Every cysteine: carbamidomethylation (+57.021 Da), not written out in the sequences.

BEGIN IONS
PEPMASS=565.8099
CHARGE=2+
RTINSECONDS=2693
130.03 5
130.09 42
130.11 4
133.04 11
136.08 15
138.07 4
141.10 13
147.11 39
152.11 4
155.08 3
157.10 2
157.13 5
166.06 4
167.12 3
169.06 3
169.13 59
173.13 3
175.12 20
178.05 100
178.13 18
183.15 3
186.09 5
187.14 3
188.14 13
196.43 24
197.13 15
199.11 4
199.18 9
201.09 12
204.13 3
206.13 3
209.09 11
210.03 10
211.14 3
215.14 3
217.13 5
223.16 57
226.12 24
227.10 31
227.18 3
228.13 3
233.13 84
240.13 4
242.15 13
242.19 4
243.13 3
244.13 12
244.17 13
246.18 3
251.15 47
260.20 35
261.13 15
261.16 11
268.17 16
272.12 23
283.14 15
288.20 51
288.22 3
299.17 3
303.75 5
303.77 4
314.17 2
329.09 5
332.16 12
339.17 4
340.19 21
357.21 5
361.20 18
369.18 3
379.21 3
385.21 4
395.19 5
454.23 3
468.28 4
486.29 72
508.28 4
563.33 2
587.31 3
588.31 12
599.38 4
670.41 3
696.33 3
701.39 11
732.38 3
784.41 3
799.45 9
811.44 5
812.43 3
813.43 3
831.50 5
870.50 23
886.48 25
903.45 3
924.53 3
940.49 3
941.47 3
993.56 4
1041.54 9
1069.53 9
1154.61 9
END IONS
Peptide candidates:
  M(ox)IAEALPELK | confident, 99%
Elemental formula: C50H87N11O16S | Calculated mass: 1129.6053 Da | Precursor mass error: -0.0 ppm | Share of listed intensity explained: 33% | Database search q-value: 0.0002 | Species: Equus caballus
Peak assignments:
233.13 a2
486.29 y4
130.09 y1-NH3
147.11 y1
260.20 y2
272.12 AEA internal
870.50 y8
340.19 LPE internal
268.17 b3-CH4SO
261.13 b2
197.13 b2-CH4SO
332.16 b3
799.45 y7
599.38 y5
385.21 IAEA internal
468.28 y4-H2O
242.19 y2-H2O
670.41 y6
314.17 IAE internal

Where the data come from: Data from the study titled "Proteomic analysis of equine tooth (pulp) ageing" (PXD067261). The analysed material came from Equus caballus. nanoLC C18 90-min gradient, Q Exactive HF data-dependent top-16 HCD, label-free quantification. Recorded for this sample: material: dental pulp of cheek tooth; extract: guanidine hydrochloride extract. Cleaved with trypsin. Measured on Q Exactive HF.